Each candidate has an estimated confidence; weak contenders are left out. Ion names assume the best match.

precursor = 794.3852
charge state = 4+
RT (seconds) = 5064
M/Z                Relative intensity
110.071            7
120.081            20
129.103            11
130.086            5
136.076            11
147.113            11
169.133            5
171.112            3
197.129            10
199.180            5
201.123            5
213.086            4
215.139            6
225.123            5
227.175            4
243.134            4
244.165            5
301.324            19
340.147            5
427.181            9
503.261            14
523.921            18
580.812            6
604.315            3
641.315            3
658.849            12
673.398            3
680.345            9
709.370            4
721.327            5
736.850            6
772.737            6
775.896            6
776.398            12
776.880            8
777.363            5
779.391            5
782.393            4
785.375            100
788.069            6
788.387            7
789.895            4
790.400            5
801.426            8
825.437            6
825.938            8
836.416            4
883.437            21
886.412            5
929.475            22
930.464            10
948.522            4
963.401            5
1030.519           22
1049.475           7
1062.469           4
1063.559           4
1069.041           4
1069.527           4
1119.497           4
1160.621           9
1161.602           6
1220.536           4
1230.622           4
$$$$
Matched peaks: 147.113 y1 +K | 673.398 y5 | 736.850 y13²⁺ | 785.375 y14²⁺ +P | 523.921 y14³⁺ | 883.437 y16²⁺ +PV | 227.175 b2 +LL | 886.412 b8 | 1049.475 b9 +Y | 129.103 y1-H2O | 130.086 y1-NH3 | 199.180 a2 | 169.133 int VP-CO | 197.129 int VP | 201.123 int LS | 215.139 int EL-CO | 225.123 int EL-H2O | 243.134 int EL | 120.081 F immonium | 136.076 Y immonium
Candidate: LLSQEEGEYFNVPVPPEGSEGNEELRQK
Certainty: 90%
Mods: none; Theoretical neutral mass: 3173.5153 Da; Error: -1.1 ppm; Backbone bonds with an ion: 8 of 27; From protein: Protein kinase C beta type (Prkcb, P68404); Organism: Mus musculus; Observed mass: 3173.512 Da

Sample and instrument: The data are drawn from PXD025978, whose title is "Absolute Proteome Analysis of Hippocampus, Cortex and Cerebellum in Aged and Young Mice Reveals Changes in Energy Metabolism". Organism(s): Mus musculus. Sample conditions: strain: C57BL/10J; extract: SDS lysate, MED FASP LysC and trypsin digest. enzyme=trypsin. The instrument in this experiment was Q Exactive HF; ions were fragmented by HCD.